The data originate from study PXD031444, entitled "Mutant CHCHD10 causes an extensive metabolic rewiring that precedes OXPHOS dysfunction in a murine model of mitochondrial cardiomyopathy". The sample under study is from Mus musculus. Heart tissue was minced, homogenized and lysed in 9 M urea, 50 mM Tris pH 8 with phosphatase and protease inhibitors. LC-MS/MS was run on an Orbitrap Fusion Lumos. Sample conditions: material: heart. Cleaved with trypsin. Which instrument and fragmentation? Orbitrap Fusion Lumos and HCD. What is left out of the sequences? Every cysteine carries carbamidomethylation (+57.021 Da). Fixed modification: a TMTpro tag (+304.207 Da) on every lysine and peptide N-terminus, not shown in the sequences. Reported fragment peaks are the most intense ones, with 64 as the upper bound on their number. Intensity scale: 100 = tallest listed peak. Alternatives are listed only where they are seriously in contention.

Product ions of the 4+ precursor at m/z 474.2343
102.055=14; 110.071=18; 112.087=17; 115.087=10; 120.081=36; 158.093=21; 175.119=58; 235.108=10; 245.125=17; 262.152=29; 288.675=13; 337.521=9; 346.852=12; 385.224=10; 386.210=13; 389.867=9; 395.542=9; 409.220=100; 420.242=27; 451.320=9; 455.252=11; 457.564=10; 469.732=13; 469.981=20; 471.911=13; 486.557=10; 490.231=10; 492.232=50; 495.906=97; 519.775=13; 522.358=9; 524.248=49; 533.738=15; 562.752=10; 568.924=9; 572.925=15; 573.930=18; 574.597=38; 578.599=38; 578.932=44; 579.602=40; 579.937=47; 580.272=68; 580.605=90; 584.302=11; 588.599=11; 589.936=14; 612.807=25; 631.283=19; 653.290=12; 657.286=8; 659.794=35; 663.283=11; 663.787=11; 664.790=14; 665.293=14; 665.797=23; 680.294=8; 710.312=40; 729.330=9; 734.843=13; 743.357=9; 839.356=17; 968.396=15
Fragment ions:
* 175.12 = y1 +R
* 262.15 = y2 +S
* 409.22 = y3 +F
* 524.25 = y4 +D
* 653.29 = y5 +E
* 710.31 = y6 +G
* 839.36 = y7 +E
* 968.40 = y8 +E
* 562.75 = y9 2+ +R
* 631.28 = y10 2+ +H
* 659.79 = y11 2+ +G
* 492.23 = y12 3+ +R
* 420.24 = b1 +D
* 288.68 = b2 2+ +R
* 395.54 = b7 3+
* 457.56 = b9 3+ +GE
* 743.36 = b10 2+ +D
* 495.91 = b10 3+
* 158.09 = y1-NH3
* 245.13 = y2-NH3
* 729.33 = y12-NH3 2+
* 455.25 = b5-NH3 2+
* 519.78 = b6-NH3 2+
* 584.30 = b7-NH3 2+
* 612.81 = b8-NH3 2+
* 734.84 = b10-NH3 2+
* 469.73 = precursor-H2O 4+
* 469.98 = precursor-NH3 4+
* 235.11 = internal FS
* 102.06 = E immonium
* 110.07 = H immonium
* 112.09 = R-NH3 immonium
* 120.08 = F immonium
Candidates, best first:
* DRGHREEGEDFSR: confident, 99%
Formula: C71[13C]7H121N25[15N]2O28
Calculated mass: 1892.9050 Da
Explained intensity: 57%
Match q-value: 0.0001
Protein's organism: Mus musculus
Stretches of unproven order: none